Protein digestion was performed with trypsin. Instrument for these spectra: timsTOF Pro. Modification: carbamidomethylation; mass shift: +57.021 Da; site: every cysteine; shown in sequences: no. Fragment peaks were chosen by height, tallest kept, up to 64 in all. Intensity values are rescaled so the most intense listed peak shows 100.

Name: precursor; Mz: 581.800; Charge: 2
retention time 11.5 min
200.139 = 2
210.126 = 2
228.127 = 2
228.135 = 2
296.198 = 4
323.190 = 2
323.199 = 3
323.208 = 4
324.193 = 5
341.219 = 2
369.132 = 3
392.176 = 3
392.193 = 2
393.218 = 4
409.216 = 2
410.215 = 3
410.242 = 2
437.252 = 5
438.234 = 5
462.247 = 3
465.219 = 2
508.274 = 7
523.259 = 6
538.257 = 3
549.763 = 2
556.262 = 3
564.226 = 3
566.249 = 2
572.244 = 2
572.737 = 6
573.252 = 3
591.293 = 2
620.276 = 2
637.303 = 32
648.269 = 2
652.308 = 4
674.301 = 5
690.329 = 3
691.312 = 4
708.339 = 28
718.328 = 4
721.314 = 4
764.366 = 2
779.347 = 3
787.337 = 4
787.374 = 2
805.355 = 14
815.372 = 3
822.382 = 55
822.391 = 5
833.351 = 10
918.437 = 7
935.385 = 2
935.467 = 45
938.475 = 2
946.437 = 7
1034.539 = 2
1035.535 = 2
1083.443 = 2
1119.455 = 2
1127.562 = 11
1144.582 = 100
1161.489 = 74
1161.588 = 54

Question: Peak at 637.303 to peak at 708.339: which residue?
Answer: Delta = 71.036; match: alanine (A) (residue mass 71.037).

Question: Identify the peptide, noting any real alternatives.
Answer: QVINANNSFR
Chance of being right: 99%

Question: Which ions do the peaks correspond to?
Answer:
822.382: y7
935.467: y8
637.303: y5
708.339: y6
805.355: y7-17
918.437: y8-17
523.259: y4
437.252: b4-18
438.234: b4-17
324.193: b3-17
323.208: b3-18
691.312: y6-17
690.329: y6-18
341.219: b3
392.193: y3-17
620.276: y5-17
228.135: b2
1034.539: y9
210.126: b2-18
200.139: a2
409.216: y3